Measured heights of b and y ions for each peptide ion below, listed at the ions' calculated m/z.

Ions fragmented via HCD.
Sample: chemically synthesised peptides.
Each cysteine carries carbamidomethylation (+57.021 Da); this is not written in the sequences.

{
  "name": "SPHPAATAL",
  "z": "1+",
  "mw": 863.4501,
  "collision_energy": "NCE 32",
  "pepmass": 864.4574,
  "peak_list": [[322.151, 820, "b3"], [419.204, 90, "b4"], [490.241, 120, "b5"], [543.314, 1000, "y6"], [561.278, 180, "b6"], [680.373, 780, "y7"], [733.363, 220, "b8"]]
}

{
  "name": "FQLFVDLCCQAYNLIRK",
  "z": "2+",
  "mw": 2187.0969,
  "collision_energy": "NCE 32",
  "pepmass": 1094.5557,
  "peak_list": [[276.134, 1000, "b2"], [303.214, 140, "y2"], [389.218, 620, "b3"], [416.298, 80, "y3"], [529.382, 70, "y4"], [536.287, 170, "b4"], [635.355, 60, "b5"], [643.425, 140, "y5"], [663.326, 10, "y10++"], [719.868, 50, "y11++"], [750.382, 70, "b6"], [777.382, 50, "y12++"], [806.488, 140, "y6"], [826.916, 60, "y13++"], [863.466, 30, "b7"], [877.525, 150, "y7"], [900.450, 100, "y14++"], [956.992, 160, "y15++"], [1005.584, 90, "y8"], [1021.022, 20, "y16++"], [1021.503, 40, "b16++"], [1023.497, 20, "b8"], [1165.615, 180, "y9"], [1325.645, 240, "y10"], [1438.729, 160, "y11"], [1553.756, 250, "y12"], [1652.825, 80, "y13"], [1799.893, 30, "y14"], [1912.977, 20, "y15"]]
}

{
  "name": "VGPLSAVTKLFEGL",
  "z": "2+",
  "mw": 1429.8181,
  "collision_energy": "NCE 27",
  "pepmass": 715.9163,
  "peak_list": [[132.102, 100, "y1"], [157.097, 30, "b2"], [189.123, 190, "y2"], [254.150, 360, "b3"], [318.166, 150, "y3"], [367.234, 190, "b4"], [427.261, 20, "b9++"], [454.266, 160, "b5"], [465.234, 110, "y4"], [483.803, 30, "b10++"], [525.303, 260, "b6"], [557.337, 30, "b11++"], [578.318, 70, "y5"], [621.858, 140, "b12++"], [624.372, 210, "b7"], [637.871, 1000, "y12++"], [650.369, 120, "b13++"], [666.382, 200, "y13++"], [706.413, 240, "y6"], [725.419, 70, "b8"], [807.461, 530, "y7"], [853.514, 50, "b9"], [906.529, 570, "y8"], [966.598, 190, "b10"], [977.567, 570, "y9"], [1064.599, 960, "y10"], [1113.667, 230, "b11"], [1177.683, 110, "y11"], [1242.709, 100, "b12"], [1274.735, 30, "y12"], [1299.731, 30, "b13"], [1331.757, 40, "y13"]]
}

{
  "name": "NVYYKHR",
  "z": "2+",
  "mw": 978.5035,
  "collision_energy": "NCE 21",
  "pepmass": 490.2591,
  "peak_list": [[175.119, 140, "y1"], [214.119, 390, "b2"], [312.178, 210, "y2"], [377.182, 190, "b3"], [383.703, 700, "y5++"], [433.238, 150, "y6++"], [440.273, 130, "y3"], [540.245, 60, "b4"], [603.336, 300, "y4"], [668.340, 20, "b5"], [766.399, 1000, "y5"], [805.399, 50, "b6"]]
}

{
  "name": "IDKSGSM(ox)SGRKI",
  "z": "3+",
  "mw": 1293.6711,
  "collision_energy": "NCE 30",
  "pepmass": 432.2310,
  "peak_list": [[132.102, 20, "y1"], [229.118, 70, "b2"], [260.197, 20, "y2"], [280.679, 20, "y5++"], [354.197, 20, "y6++"], [397.713, 30, "y7++"], [426.224, 110, "y8++"], [469.740, 290, "y9++"], [473.319, 70, "y4"], [533.787, 400, "y10++"], [560.352, 160, "y5"], [582.296, 130, "b11++"], [588.299, 20, "b6"], [591.301, 1000, "y11++"], [794.419, 20, "y7"], [851.440, 80, "y8"], [938.472, 150, "y9"]]
}

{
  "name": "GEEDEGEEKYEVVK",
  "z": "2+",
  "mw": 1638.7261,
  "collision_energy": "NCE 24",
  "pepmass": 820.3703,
  "peak_list": [[147.113, 500, "y1"], [187.071, 290, "b2"], [246.181, 530, "y2"], [316.114, 130, "b3"], [345.250, 230, "y3"], [431.141, 210, "b4"], [474.292, 160, "y4"], [540.782, 80, "y9++"], [560.183, 200, "b5"], [605.304, 610, "y10++"], [617.205, 50, "b6"], [637.356, 220, "y5"], [648.249, 100, "b11++"], [662.817, 490, "y11++"], [697.783, 220, "b12++"], [727.338, 1000, "y12++"], [746.247, 130, "b7"], [747.318, 90, "b13++"], [765.451, 230, "y6"], [791.860, 90, "y13++"], [875.290, 140, "b8"], [894.493, 320, "y7"], [1003.385, 100, "b9"], [1023.536, 130, "y8"], [1080.557, 570, "y9"], [1166.448, 130, "b10"], [1209.600, 210, "y10"], [1295.491, 290, "b11"], [1324.627, 140, "y11"], [1394.559, 470, "b12"], [1453.669, 80, "y12"], [1493.628, 470, "b13"]]
}

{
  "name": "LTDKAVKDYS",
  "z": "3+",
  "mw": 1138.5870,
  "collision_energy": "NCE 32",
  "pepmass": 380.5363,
  "peak_list": [[106.050, 690, "y1"], [215.139, 120, "b2"], [229.634, 10, "b4++"], [269.113, 380, "y2"], [384.140, 20, "y3"], [405.721, 430, "y7++"], [436.248, 20, "b8++"], [458.261, 20, "b4"], [463.235, 220, "y8++"], [512.235, 1000, "y4"], [513.759, 290, "y9++"], [529.298, 110, "b5"], [611.304, 450, "y5"], [628.366, 30, "b6"], [682.341, 590, "y6"], [810.436, 240, "y7"], [925.463, 40, "y8"]]
}

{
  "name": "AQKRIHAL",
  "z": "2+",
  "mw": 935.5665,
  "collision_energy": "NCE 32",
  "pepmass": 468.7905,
  "peak_list": [[132.102, 110, "y1"], [200.103, 130, "b2"], [203.139, 220, "y2"], [340.198, 140, "y3"], [367.725, 1000, "b6++"], [369.243, 70, "y6++"], [403.243, 770, "b7++"], [433.272, 80, "y7++"], [484.299, 140, "b4"], [597.383, 70, "b5"], [609.383, 150, "y5"], [734.442, 300, "b6"], [737.478, 450, "y6"], [805.479, 70, "b7"], [865.537, 50, "y7"]]
}

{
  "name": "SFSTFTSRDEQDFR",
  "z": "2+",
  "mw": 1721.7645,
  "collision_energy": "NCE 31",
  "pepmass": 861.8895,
  "peak_list": [[175.119, 80, "y1"], [235.108, 60, "b2"], [322.187, 1000, "y2"], [437.214, 10, "y3"], [565.273, 40, "y4"], [650.799, 10, "y10++"], [694.315, 80, "y5"], [744.839, 10, "y12++"], [809.342, 20, "y6"], [914.437, 20, "b8"], [1029.464, 60, "b9"], [1158.506, 30, "b10"], [1286.565, 10, "b11"], [1401.592, 430, "b12"], [1548.660, 10, "b13"]]
}

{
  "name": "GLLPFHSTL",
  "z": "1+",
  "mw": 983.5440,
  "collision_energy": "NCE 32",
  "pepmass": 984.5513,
  "peak_list": [[284.197, 150, "b3"], [457.241, 780, "y4"], [604.309, 100, "y5"], [665.377, 350, "b6"], [701.362, 1000, "y6"], [752.409, 200, "b7"], [814.446, 130, "y7"], [853.457, 90, "b8"]]
}

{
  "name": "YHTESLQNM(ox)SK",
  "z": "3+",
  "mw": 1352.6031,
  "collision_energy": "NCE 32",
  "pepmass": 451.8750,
  "peak_list": [[147.113, 90, "y1"], [234.145, 230, "y2"], [266.114, 20, "b4++"], [301.130, 1000, "b2"], [309.630, 60, "b5++"], [312.145, 30, "y5++"], [381.180, 190, "y3"], [402.177, 200, "b3"], [495.223, 670, "y4"], [531.220, 180, "b4"], [618.252, 590, "b5"], [623.282, 400, "y5"], [731.336, 90, "b6"], [736.366, 30, "y6"], [859.394, 10, "b7"]]
}

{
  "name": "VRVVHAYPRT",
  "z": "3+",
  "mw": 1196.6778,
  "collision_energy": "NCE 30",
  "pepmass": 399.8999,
  "peak_list": [[120.066, 50, "y1"], [187.113, 20, "y3++"], [256.177, 70, "b2"], [276.167, 20, "y2"], [296.190, 1000, "b5++"], [331.708, 240, "b6++"], [355.245, 120, "b3"], [372.693, 130, "y6++"], [373.219, 630, "y3"], [413.240, 50, "b7++"], [454.314, 770, "b4"], [471.761, 20, "y8++"], [536.283, 450, "y4"], [549.812, 20, "y9++"], [591.373, 170, "b5"], [607.320, 760, "y5"], [662.410, 80, "b6"], [744.379, 40, "y6"], [825.473, 30, "b7"]]
}

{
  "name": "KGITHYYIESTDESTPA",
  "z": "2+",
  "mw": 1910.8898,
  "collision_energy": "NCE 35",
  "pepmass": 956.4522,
  "peak_list": [[187.108, 1000, "y2"], [288.155, 70, "y3"], [299.208, 30, "b3"], [400.255, 30, "b4"], [488.766, 30, "b8++"], [537.314, 100, "b5"], [553.287, 60, "b9++"], [596.803, 30, "b10++"], [700.378, 130, "b6"], [704.841, 60, "b12++"], [769.362, 10, "b13++"], [863.441, 120, "b7"], [976.525, 100, "b8"], [1105.568, 90, "b9"], [1192.600, 20, "b10"], [1408.674, 10, "b12"]]
}